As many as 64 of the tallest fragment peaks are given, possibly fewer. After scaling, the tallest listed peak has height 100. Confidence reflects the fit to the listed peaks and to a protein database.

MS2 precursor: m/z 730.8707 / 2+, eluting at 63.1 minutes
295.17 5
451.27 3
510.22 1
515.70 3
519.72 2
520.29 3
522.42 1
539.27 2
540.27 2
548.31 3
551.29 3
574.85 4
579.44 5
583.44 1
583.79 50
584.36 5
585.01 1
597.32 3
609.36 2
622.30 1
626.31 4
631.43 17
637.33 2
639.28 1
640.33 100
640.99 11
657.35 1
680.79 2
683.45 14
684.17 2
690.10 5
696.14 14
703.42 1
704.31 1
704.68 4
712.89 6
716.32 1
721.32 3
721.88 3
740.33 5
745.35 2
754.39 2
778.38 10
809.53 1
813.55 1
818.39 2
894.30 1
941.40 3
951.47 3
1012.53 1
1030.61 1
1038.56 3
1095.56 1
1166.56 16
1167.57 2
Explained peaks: 295.17 = y2 +IY, 510.22 = y5 +SGA, 721.32 = y8 +PGG, 778.38 = y9 +G, 941.40 = y10 +Y, 520.29 = b3 +[TMTpro]-GSA, 683.45 = b4 +Y, 740.33 = b5 +G, 951.47 = b8 +PGG, 1038.56 = b9 +S, 1095.56 = b10 +G, 1166.56 = b11 +A, 721.88 = parent-H2O++, 1167.57 = b11 13C
Top candidate: [TMTpro]-GSAYGPGGSGAIY - 99%
Modifications: a TMTpro tag on the N-terminus; Chemical formula: C59[13C]7H98N14[15N]2O21; Theoretical neutral mass: 1459.7268 Da; Precursor error: +0.0 ppm; Matched intensity: 21%; Backbone bonds with an ion: 7 of 12; Taxon: Streptomyces formicae; Specificity: one end was not made by the enzyme

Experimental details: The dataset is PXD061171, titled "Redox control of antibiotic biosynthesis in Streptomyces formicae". Material from Streptomyces formicae was analysed. Sample conditions: material: whole-cell biomass; medium: SFM agar; time: 5 days growth. Peptides were generated by digestion with trypsin. Instrument used: Orbitrap Eclipse. Fragmentation used: CID. MS2 resolution: low (0.5 m/z tolerance).